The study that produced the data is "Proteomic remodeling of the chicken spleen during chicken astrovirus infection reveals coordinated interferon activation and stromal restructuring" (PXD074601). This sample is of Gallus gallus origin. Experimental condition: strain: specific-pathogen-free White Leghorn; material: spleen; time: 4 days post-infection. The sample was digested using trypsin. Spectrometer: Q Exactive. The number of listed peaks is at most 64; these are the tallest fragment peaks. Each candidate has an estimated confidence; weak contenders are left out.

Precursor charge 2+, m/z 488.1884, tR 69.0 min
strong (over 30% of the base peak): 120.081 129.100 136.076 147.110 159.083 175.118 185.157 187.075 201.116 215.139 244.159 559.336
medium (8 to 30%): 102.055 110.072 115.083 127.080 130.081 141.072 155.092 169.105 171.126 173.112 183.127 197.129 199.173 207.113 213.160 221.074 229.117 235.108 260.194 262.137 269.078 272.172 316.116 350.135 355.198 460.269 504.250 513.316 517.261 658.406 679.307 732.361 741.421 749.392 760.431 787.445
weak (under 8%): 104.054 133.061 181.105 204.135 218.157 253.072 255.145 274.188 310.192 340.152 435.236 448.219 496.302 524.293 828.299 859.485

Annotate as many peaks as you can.
  120.081 F immonium
  147.110 y1
  262.137 y2
  269.078 a2
  340.152 y6^2
  448.219 y3
  679.307 y6
  828.299 y7

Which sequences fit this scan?
FC[+45.9877]SGSWDK (95%)